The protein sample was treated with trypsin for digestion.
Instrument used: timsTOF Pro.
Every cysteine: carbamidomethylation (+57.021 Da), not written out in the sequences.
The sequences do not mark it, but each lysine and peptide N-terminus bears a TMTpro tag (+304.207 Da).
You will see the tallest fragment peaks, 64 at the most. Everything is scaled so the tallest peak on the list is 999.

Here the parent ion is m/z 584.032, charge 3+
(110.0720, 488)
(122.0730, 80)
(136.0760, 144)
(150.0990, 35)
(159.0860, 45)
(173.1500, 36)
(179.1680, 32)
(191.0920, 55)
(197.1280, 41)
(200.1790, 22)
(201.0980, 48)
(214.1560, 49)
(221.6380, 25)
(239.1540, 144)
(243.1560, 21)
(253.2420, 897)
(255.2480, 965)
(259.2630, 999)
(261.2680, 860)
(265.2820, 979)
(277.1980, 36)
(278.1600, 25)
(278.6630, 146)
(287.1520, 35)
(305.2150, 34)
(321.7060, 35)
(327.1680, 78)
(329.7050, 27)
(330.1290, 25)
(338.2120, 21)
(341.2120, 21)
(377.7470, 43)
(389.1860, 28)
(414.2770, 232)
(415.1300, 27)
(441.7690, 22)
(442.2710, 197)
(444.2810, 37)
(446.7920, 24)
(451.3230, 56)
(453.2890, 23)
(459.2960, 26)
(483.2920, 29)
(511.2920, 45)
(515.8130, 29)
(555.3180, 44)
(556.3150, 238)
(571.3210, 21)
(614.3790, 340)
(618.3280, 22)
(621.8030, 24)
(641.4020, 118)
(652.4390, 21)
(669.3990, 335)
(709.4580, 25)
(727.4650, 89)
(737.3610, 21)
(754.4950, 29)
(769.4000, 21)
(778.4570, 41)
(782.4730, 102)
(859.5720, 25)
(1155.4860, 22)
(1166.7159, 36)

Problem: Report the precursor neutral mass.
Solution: 1749.074 Da [(m/z − 1.00728) × 3].

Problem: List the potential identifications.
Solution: HNLLQILYK
Confidence in the match: 0.99

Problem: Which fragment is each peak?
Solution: 110.0720 -> imm. H, 614.3790 -> y2, 669.3990 -> b3, 556.3150 -> b2, 414.2770 -> a1, 442.2710 -> b1, 278.6630 -> b2^2, 136.0760 -> imm. Y, 641.4020 -> a3, 782.4730 -> b4, 727.4650 -> y3, 451.3230 -> y1, 305.2150 -> whole tag, 221.6380 -> b1^2, 709.4580 -> y3-18

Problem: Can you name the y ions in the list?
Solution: y1, y2 and y3.